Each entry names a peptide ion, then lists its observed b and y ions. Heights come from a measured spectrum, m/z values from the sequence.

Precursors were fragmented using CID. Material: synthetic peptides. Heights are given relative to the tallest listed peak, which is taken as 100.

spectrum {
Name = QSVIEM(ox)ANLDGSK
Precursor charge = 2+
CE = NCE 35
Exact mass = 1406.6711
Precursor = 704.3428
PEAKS
216.098  4 <b2>
234.145  4 <y2>
291.166  15 <y3>
315.166  21 <b3>
406.193  23 <y4>
426.200  4 <y8 2+>
428.250  13 <b4>
490.721  6 <y9 2+>
519.277  19 <y5>
547.263  28 <y10 2+>
557.293  15 <b5>
596.798  23 <y11 2+>
633.320  45 <y6>
640.314  13 <y12 2+>
775.365  6 <b7>
851.393  51 <y8>
889.408  4 <b8>
980.435  100 <y9>
1002.492  6 <b9>
1093.519  43 <y10>
1117.519  9 <b10>
1192.588  13 <y11>
1261.573  9 <b12>
1279.620  6 <y12>
}

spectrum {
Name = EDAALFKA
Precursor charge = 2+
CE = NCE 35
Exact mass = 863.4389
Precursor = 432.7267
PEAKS
218.150  30 <y2>
245.077  2 <b2>
310.692  2 <y6 2+>
316.114  2 <b3>
365.218  100 <y3>
368.205  2 <y7 2+>
387.151  3 <b4>
388.203  11 <b7 2+>
478.302  54 <y4>
500.235  4 <b5>
549.340  9 <y5>
620.377  7 <y6>
647.304  5 <b6>
775.398  3 <b7>
}

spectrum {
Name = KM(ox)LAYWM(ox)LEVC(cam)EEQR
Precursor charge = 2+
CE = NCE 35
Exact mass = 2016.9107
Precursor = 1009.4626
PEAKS
623.322  5 <b5>
721.293  24 <y5>
729.335  5 <b11 2+>
809.401  5 <b6>
820.362  19 <y6>
945.415  100 <y14 2+>
949.404  19 <y7>
956.437  5 <b7>
1062.488  14 <y8>
1209.524  14 <y9>
1297.632  5 <b10>
1395.603  24 <y10>
1558.667  14 <y11>
1629.704  5 <y12>
1742.788  5 <y13>
}

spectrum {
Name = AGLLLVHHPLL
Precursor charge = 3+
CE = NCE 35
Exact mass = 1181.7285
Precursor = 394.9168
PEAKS
129.066  6 <b2>
132.102  6 <y1>
242.150  4 <b3>
245.186  1 <y2>
308.682  3 <y5 2+>
342.239  79 <y3>
352.726  15 <b7 2+>
355.234  4 <b4>
358.216  4 <y6 2+>
414.758  11 <y7 2+>
421.256  18 <b8 2+>
468.318  3 <b5>
469.782  3 <b9 2+>
471.300  43 <y8 2+>
479.298  2 <y4>
526.324  79 <b10 2+>
527.842  92 <y9 2+>
556.353  100 <y10 2+>
616.357  4 <y5>
704.445  1 <b7>
715.425  3 <y6>
828.509  2 <y7>
}

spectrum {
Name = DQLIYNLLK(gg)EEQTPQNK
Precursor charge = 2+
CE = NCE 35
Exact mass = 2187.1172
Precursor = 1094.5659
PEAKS
357.177  15 <b3>
389.214  2 <y3>
470.261  10 <b4>
486.267  78 <y4>
587.315  27 <y5>
633.324  6 <b5>
664.844  1 <y10 2+>
715.373  13 <y6>
721.386  3 <y11 2+>
747.367  8 <b6>
778.407  4 <y12 2+>
844.416  42 <y7>
851.936  1 <b13 2+>
859.939  13 <y13 2+>
860.451  38 <b7>
900.462  2 <b14 2+>
916.481  20 <y14 2+>
964.492  3 <b15 2+>
973.535  100 <b8>
1021.513  6 <b16 2+>
1037.052  34 <y16 2+>
1215.673  76 <b9>
1328.680  38 <y10>
1344.716  11 <b10>
1441.765  17 <y11>
1473.758  10 <b11>
1555.807  27 <y12>
1601.817  16 <b12>
1702.865  50 <b13>
1718.871  32 <y13>
1831.955  3 <y14>
1927.976  3 <b15>
}

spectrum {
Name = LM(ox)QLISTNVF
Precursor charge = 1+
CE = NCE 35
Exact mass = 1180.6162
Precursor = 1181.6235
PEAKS
389.185  4 <b3>
502.269  5 <b4>
615.353  17 <b5>
680.361  5 <y6>
702.385  3 <b6>
793.445  5 <y7>
803.433  7 <b7>
917.476  12 <b8>
921.504  7 <y8>
1016.544  100 <b9>
}